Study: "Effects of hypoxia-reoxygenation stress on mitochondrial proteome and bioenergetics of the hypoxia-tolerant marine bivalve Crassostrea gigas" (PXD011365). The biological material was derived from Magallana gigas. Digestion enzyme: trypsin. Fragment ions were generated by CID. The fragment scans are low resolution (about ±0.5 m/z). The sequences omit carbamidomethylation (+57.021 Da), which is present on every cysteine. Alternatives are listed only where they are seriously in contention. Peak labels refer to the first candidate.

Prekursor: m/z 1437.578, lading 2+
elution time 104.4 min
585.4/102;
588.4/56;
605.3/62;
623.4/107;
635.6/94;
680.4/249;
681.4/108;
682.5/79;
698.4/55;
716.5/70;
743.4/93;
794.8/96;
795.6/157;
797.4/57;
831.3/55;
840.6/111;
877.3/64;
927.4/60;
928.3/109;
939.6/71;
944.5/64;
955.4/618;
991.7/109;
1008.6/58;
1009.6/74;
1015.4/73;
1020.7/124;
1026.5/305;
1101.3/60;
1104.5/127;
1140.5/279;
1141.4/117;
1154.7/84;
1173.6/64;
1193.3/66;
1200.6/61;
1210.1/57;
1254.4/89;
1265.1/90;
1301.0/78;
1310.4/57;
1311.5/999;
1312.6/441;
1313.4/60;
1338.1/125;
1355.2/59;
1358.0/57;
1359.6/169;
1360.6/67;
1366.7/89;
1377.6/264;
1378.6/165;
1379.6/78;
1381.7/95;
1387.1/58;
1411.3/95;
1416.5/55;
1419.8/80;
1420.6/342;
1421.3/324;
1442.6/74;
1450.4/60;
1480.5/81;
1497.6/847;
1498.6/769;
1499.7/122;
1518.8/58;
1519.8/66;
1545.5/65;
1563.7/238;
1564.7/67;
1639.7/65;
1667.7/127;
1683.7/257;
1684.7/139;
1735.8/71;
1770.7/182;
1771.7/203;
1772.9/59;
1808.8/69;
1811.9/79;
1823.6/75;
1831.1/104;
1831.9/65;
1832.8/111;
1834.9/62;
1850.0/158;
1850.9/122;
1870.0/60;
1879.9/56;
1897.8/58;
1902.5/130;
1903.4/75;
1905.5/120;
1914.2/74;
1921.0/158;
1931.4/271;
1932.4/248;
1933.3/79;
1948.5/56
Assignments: 585.4 [b5]; 605.3 [y5-H2O]; 623.4 [y5]; 680.4 [y6]; 698.4 [b6]; 927.4 [b8-NH3]; 944.5 [b8]; 955.4 [y8]; 1026.5 [y9]; 1104.5 [b9]; 1140.5 [y10]; 1141.4 [y10 isotope]; 1173.6 [b10-H2O]; 1254.4 [y11]; 1311.5 [y12]; 1312.6 [y12 isotope]; 1359.6 [b11-H2O]; 1377.6 [b11]; 1378.6 [b11 isotope]; 1480.5 [y14-NH3]; 1497.6 [y14]; 1498.6 [y14 isotope]; 1563.7 [b13]; 1564.7 [b13 isotope]; 1683.7 [y15]; 1684.7 [y15 isotope]; 1770.7 [y16]; 1771.7 [y16 isotope]
Best match: LSQQQLMDCSWGEGNNACDGGEDFR
Estimated probability: 99%
PTMs: only the fixed ones; Elemental formula: C115H172N36O45S3; Calculated mass: 2873.1439 Da; Matched intensity: 51%; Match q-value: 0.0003